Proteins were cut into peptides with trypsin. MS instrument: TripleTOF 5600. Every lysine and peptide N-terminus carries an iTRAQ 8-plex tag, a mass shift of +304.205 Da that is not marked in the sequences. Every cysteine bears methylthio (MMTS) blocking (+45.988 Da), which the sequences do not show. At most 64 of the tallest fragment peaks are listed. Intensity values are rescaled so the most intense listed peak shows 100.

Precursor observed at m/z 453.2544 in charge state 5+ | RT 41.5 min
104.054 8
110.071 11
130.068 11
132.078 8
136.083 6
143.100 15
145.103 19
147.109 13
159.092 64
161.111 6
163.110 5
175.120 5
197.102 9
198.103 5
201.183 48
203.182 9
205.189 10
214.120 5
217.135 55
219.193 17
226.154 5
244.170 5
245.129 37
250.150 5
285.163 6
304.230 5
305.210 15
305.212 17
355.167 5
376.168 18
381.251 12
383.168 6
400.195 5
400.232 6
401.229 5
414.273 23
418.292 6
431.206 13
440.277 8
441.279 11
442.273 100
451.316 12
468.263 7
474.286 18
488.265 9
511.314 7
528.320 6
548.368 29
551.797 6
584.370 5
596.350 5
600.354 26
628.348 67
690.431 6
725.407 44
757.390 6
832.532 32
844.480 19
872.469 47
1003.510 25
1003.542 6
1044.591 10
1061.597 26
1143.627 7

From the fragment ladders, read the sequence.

Precursor at m/z 453.2544 and 5+, hence neutral mass 2261.236 Da.

Beginning at water plus a proton (19.018), read the y ions from the C-terminus:
y1 451.316: +432.298 = K(+304.21)
y2 548.368: +97.052 = P
y? 832.532: +284.164 = a mass that would fit Q + R
y? 1061.597: +229.065 = a mass that would fit D + N
Last y -> MH+ (whole peptide): 1200.65 = a gap, not read here

The b series is read from the N-terminus and starts from a proton (1.007):
b1 442.273: +441.266 = H with the terminal +304.21
b2 628.348: +186.075 = W
b3 725.407: +97.059 = P
b4 872.469: +147.062 = F
b5 1003.510: +131.041 = M

From b 1003.510, y 1061.597 and the neutral mass: 198.14 = a mass that would fit V + V

So far the sequence reads HWPFM[198.14 Da][229.065 Da][284.164 Da]PK, with masses in place of the unread parts.

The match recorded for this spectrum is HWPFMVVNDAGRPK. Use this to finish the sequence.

- VV: calculated 198.137, observed 198.14
- ND: calculated 229.070, observed 229.065
- AGR: calculated 284.160, observed 284.164
Calculated mass 2261.235 Da; observed 2261.236 Da.

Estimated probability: 0.99
Peak annotations:
* 442.273 = b1
* 628.348 = b2
* 159.092 = immonium W
* 217.135 = int. PF-CO
* 872.469 = b4
* 725.407 = b3
* 245.129 = int. PF
* 832.532 = y5
* 548.368 = y2
* 600.354 = a2
* 1061.597 = y7
* 1003.510 = b5
* 414.273 = a1
* 844.480 = a4
* 474.286 = y6++
* 376.168 = int. PFM
* 305.212 = intact tag
* 431.206 = int. WPF
* 451.316 = y1
* 381.251 = y4++
* 110.071 = immonium H
* 1044.591 = y7-NH3
* 104.054 = immonium M
* 1143.627 = y8-NH3
* 551.797 = b6++
* 214.120 = int. VN
* 400.195 = int. DAGR